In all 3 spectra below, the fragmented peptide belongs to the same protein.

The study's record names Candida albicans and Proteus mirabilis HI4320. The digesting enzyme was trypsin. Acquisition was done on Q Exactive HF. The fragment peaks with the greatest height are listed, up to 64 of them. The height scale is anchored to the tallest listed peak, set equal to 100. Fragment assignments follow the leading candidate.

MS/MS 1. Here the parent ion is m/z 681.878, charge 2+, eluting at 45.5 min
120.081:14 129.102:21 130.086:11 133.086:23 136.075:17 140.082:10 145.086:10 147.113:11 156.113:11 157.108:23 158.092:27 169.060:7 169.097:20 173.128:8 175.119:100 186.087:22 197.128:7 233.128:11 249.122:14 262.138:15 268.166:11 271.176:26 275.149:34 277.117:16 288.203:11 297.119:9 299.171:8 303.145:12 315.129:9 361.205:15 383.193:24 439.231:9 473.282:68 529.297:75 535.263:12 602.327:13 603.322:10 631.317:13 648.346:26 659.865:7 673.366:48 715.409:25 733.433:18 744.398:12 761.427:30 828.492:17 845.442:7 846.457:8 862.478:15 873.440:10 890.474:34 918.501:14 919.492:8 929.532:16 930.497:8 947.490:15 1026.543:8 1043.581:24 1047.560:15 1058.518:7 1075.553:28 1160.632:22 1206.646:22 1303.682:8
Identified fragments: 175.119: y1 +R, 288.203: y2 +L, 473.282: y4 +GQ, 602.327: y5 +E, 715.409: y6 +I, 828.492: y7 +L, 929.532: y8 +T, 1043.581: y9 +N, 1206.646: y10 +Y, 535.263: b4, 648.346: b5 +L, 761.427: b6 +I, 890.474: b7 +E, 947.490: b8 +G, 1075.553: b9 +Q, 157.108: y1-H2O, 158.092: y1-NH3, 271.176: y2-NH3, 303.145: b2-NH3, 631.317: b5-NH3, 744.398: b6-NH3, 873.440: b7-NH3, 1058.518: b9-NH3, 733.433: a6, 862.478: a7, 919.492: a8, 1047.560: a9, 673.366: prec-NH3++, 186.087: internal-GQ, 297.119: internal-EGQ-H2O, 299.171: internal-GQL, 315.129: internal-EGQ, 136.075: immonium Y
Likeliest peptide: RYNTLIEGQLR - 99%

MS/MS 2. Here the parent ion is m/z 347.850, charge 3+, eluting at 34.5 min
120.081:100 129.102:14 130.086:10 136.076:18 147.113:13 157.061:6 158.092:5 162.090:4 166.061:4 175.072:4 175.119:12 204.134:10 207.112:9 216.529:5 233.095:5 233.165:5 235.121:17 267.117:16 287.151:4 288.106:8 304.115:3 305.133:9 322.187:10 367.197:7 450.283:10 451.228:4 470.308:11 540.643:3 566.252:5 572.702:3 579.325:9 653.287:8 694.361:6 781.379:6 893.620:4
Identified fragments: 147.113: y1 +K, 450.283: y3 +FR, 579.325: y4 +E, 781.379: y6 +SD, 129.102: y1-H2O, 130.086: y1-NH3, 233.165: a2, 120.081: immonium F
Likeliest peptide: LFSDEFRK - 99%

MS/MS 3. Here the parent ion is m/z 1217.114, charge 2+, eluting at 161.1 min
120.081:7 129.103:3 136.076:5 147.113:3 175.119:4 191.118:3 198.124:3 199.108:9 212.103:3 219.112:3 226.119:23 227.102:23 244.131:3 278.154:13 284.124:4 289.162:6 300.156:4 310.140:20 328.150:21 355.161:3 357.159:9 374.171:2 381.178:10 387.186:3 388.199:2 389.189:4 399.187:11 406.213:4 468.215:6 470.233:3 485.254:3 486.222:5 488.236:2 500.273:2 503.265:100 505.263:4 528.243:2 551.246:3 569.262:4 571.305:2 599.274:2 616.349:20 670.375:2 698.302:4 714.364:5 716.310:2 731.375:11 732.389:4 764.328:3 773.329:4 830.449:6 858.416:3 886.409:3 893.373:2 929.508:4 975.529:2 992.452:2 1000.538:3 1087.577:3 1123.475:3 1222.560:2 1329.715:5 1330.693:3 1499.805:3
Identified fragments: 147.113: y1 +K, 278.154: y2 +M, 406.213: y3 +Q, 503.265: y4 +P, 616.349: y5 +I, 731.375: y6 +D, 830.449: y7 +V, 929.508: y8 +V, 1000.538: y9 +A, 1087.577: y10 +S, 1329.715: y12 +IE, 1499.805: y14 +GI, 219.112: b2 +AF, 129.103: y1-H2O, 388.199: y3-H2O, 389.189: y3-NH3, 485.254: y4-H2O, 528.243: b5-H2O, 599.274: b6-H2O, 191.118: a2, 198.124: internal-PQ-CO, 199.108: internal-PE-CO, 226.119: internal-PQ, 227.102: internal-PE, 300.156: internal-EGI, 310.140: internal-PET-H2O, 328.150: internal-PET, 357.159: internal-PQM, 374.171: internal-FPE, 387.186: internal-ESAV, 399.187: internal-PETA, 486.222: internal-PETAS, 120.081: immonium F
Likeliest peptide: AFPETASTEGIIESAVVDIPQMK - 99%

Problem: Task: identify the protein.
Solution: D-serine dehydratase (dsdA, B4EUC4, Proteus mirabilis).

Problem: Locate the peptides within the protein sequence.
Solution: AFPETASTEGIIESAVVDIPQMK (68-90), RYNTLIEGQLR (96-106), LFSDEFRK (151-158).

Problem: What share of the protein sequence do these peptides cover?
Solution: They account for 42 of the protein's 444 residues (9%).